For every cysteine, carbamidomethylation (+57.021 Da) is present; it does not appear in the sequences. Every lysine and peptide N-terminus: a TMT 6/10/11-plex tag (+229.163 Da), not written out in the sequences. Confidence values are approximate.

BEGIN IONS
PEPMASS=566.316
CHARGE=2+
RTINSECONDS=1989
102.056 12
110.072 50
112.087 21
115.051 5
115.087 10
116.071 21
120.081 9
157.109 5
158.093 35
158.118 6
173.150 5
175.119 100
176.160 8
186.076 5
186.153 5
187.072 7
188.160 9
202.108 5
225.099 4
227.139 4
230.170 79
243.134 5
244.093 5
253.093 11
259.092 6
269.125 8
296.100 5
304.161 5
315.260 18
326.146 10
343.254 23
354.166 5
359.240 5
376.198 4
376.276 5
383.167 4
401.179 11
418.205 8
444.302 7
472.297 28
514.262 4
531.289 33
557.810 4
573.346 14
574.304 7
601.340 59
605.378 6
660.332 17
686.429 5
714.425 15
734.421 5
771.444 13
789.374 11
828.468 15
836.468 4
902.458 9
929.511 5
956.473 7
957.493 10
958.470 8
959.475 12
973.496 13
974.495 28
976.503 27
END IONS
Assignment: LEELGGER, 90%; alternatively LEEINER, 5%
Mods: only the fixed ones
Calculated mass: 1130.6134 Da
Matched intensity: 62%
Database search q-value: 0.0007
Fragment assignments under the best match:
102.056,imm. E
112.087,imm. R-NH3
115.051,int. GG
157.109,y1-H2O
158.093,y1-NH3
175.119,y1
187.072,int. GE
230.170,intact tag
243.134,int. EL
244.093,int. GGE
259.092,int. EE
304.161,y2
315.260,a1
343.254,b1
401.179,y4-NH3
418.205,y4
444.302,a2
472.297,b2
514.262,y5-NH3
531.289,y5
573.346,a3
601.340,b3
660.332,y6
686.429,a4
714.425,b4
771.444,b5
789.374,y7
828.468,b6

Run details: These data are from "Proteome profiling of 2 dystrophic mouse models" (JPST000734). Organism(s): Mus musculus. Recorded for this sample: strain: C57BL/6 background; material: tibialis anterior muscle; health: mixed: healthy and Duchenne muscular dystrophy models; time: 80 weeks of age; multiplexed genotypes: wild type, mdx, mdx52 (3 mice each); fraction: IEF fraction 31. The proteins underwent trypsin digestion. Fragmentation was carried out by HCD, with Q Exactive as the instrument.